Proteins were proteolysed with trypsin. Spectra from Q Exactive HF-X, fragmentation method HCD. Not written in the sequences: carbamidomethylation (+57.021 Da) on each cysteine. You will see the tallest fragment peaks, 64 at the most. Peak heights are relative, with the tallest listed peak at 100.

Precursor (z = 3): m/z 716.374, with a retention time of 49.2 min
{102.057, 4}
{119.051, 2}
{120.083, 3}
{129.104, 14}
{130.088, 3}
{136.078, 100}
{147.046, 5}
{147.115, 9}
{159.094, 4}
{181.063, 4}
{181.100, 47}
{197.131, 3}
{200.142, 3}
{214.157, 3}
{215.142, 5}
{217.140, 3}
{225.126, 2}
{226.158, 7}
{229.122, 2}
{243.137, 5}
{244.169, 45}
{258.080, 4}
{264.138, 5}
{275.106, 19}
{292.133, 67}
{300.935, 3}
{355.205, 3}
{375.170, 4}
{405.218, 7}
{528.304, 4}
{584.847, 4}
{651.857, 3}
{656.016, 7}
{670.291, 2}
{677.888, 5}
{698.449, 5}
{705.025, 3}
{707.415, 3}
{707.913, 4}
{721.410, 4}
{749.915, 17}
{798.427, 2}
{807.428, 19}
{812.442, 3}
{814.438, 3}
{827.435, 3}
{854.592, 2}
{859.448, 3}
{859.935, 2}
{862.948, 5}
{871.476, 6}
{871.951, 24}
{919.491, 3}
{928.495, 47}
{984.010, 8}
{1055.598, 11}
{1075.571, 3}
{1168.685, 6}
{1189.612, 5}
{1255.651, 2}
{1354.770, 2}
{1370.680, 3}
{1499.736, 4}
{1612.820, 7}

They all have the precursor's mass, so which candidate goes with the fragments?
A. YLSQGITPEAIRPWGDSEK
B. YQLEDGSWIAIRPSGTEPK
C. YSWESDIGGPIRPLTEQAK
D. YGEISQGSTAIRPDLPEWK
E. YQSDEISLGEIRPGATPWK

B

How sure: 99%
Explained peaks:
102.057: imm E
129.104: y1-H2O
130.088: y1-NH3
136.078: imm Y
147.115: y1
159.094: imm W
215.142: LE-CO internal
225.126: LE-H2O internal
226.158: y2-H2O
229.122: y4-NH3^2+
243.137: LE internal
244.169: y2
264.138: a2
275.106: b2-NH3
292.133: b2
355.205: y3-H2O
405.218: b3
528.304: y10^2+
584.847: y11^2+
677.888: y12^2+
721.410: y13^2+
749.915: y14^2+
798.427: y15-H2O^2+
807.428: y15^2+
862.948: y16-H2O^2+
871.476: y8
871.951: y16^2+
919.491: y17-H2O^2+
928.495: y17^2+
984.010: y18-NH3^2+
1055.598: y10
1168.685: y11
1354.770: y12